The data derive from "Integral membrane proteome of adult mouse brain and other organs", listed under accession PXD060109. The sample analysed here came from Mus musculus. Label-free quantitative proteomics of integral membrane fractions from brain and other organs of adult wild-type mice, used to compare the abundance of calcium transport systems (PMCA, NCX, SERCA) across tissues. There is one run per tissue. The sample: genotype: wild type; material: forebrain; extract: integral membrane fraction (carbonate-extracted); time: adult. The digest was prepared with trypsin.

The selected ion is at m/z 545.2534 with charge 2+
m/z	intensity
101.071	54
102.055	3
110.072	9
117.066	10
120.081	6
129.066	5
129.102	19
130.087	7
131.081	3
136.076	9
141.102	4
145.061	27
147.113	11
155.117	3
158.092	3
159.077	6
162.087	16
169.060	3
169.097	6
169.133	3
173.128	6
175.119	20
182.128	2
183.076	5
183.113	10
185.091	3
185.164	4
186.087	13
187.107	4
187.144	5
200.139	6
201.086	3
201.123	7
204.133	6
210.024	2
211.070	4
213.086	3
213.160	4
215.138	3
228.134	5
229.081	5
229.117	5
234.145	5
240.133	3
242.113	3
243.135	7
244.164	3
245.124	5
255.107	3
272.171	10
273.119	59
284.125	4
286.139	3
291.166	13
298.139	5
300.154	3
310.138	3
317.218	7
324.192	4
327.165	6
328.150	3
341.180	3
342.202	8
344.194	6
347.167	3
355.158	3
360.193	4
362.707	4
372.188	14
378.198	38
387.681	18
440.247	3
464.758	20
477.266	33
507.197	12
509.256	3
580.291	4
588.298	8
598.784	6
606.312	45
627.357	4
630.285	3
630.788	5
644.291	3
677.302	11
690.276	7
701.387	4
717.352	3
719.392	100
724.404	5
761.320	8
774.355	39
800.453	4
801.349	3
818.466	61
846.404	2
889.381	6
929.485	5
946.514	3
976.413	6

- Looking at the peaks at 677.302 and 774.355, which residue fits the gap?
  Measured gap 97.053 versus residue mass 97.053: a match to proline (P).

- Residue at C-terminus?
  Arginine, i.e. R.

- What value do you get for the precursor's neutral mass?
  (m/z − 1.00728) × 2 = 1088.492 Da.

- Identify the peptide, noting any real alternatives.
  LSDPAVC(cam)GDR [confident, 99%]

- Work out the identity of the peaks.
  175.119 (y1), 347.167 (y3), 507.197 (y4), 677.302 (y6), 774.355 (y7), 387.681 (y7++), 889.381 (y8), 976.413 (y9), 201.123 (b2), 158.092 (y1-NH3), 273.119 (y2-NH3), 183.113 (b2-H2O), 298.139 (b3-H2O), 173.128 (a2), 284.125 (int DPA)
Probably mixed in: SGQVLEVSGSK/2 at m/z 545.79, with 145.061 (b2), 147.113 (y1), 234.145 (y2), 291.166 (y3), 372.188 (b4), 378.198 (y4), 477.266 (y5), 606.312 (y6), 719.392 (y7), 818.466 (y8), 946.514 (y9)